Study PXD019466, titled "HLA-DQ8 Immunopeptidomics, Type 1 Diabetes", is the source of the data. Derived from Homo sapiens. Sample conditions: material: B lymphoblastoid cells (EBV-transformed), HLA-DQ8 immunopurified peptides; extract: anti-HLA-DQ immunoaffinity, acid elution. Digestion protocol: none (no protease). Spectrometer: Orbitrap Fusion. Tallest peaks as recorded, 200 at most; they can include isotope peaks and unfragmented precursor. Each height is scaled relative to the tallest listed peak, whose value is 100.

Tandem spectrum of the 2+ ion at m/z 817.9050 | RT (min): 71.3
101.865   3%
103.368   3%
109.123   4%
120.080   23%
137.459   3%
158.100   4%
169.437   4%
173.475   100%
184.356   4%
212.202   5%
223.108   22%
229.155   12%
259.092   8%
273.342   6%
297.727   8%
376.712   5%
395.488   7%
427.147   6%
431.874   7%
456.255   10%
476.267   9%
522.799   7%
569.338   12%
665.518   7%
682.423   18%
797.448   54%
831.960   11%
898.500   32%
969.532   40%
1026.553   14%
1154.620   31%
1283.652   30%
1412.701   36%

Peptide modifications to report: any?
No, nothing to report.

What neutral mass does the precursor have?
1633.795 Da, i.e. (m/z − 1.00728) × 2.

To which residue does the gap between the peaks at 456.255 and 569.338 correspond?
Peak-to-peak difference 113.083; matches leucine or isoleucine (L/I), residue mass 113.084.

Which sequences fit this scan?
  ARLDILDTAGQEEFG (very strong, 99%)

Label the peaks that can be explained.
223.108: y2 +FG | 456.255: b4 | 569.338: b5 +I | 682.423: b6 +L | 797.448: b7 +D | 898.500: b8 +T | 969.532: b9 +A | 1026.553: b10 +G | 1154.620: b11 +Q | 1283.652: b12 +E | 1412.701: b13 +E | 476.267: b9-H2O++ | 259.092: int. EE | 120.080: imm F

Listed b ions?
b4, b5, b6, b7, b8, b9, b10, b11, b12 and b13.

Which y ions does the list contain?
y2.

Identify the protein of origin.
Ras-related protein R-Ras2 (RRAS2, P62070), residues 62 to 76; the same sequence is also encoded elsewhere (other genes: 1).